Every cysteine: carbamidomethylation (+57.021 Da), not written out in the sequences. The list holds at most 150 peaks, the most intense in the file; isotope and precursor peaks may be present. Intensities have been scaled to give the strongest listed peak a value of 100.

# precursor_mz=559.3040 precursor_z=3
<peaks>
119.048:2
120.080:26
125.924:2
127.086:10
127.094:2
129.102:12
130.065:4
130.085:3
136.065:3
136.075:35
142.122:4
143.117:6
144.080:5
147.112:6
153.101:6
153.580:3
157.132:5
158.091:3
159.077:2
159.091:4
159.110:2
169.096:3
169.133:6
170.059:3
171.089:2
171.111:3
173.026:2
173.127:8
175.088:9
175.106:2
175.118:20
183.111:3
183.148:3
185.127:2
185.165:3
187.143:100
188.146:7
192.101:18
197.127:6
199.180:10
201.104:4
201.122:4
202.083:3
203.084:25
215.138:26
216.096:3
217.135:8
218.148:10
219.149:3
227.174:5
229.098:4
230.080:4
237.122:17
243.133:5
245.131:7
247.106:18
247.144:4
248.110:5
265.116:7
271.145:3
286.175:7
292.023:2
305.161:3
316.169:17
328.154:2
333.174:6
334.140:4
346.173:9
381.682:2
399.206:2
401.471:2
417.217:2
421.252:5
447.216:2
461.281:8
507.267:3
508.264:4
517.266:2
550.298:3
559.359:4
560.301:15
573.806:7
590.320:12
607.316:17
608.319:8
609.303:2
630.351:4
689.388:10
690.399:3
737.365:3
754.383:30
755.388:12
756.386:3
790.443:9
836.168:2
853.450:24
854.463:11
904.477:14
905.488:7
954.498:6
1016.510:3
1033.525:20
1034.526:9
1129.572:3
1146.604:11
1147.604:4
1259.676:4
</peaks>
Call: TIAMLLENTVESAKR
Estimated probability: 99%
Formula: C71H126N20O24S
Mass error: -4.3 ppm
Intensity explained: 37%
Backbone bonds with an ion: 11 of 14
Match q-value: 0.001
From protein: Bifunctional protein FolD (folD, A0A0K2G8C4)
Protein positions: 267-281
Measured neutral mass: 1674.890 Da
Explained peaks:
- 187.143: a(2)
- 215.138: b(2)
- 1033.525: y(9)
- 175.118: y(1)
- 316.169: int(IAM)
- 904.477: y(8)
- 590.320: y(5)
- 1146.604: y(10)
- 689.388: y(6)
- 790.443: y(7)
- 1034.526: y(9) isotope
- 461.281: y(4)
- 573.806: y(10)^2+
- 905.488: y(8) isotope
- 188.146: a(2) isotope
- 286.175: b(3)
- 197.127: b(2)-18
- 1147.604: y(10) isotope
- 1259.676: y(11)
- 508.264: y(9)-18^2+
- 630.351: y(11)^2+
- 158.091: y(1)-17
- 1129.572: y(10)-17
- 517.266: y(9)^2+
- 399.206: b(4)-18
- 417.217: b(4)

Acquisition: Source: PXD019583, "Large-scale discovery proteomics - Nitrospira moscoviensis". Sample species: Nitrospira moscoviensis. The peptides come from proteins digested with trypsin. What were the spectra measured on? Q Exactive.